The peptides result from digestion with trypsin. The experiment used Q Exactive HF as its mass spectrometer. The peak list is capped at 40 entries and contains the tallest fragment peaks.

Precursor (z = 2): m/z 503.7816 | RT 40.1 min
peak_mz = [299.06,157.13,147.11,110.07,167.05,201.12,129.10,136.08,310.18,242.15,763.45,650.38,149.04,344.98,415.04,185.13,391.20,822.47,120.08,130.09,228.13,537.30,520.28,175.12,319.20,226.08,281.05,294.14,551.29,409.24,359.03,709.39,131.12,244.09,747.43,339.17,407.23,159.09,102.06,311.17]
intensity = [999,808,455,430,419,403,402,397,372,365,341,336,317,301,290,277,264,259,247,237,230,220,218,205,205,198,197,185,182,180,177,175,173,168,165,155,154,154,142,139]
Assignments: 102.06 [a1] | 129.10 [y1-H2O] | 130.09 [y1-NH3] | 136.08 [imm(Y)] | 147.11 [y1] | 226.08 [b2-H2O] | 244.09 [b2] | 310.18 [y2] | 339.17 [b3-H2O] | 391.20 [int. QVY] | 409.24 [y3] | 520.28 [y4-NH3] | 537.30 [y4]
Match: ENLLQVYK
Confidence in the match: firm, 99%
Modified residues: none; Chemical formula: C46H75N11O14; Precursor mass error: -0.8 ppm; Matched intensity: 30%; Bonds covered: 5 of 7; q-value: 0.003; Measured neutral mass: 1005.549 Da; Residues whose order the peaks leave open: E1-N2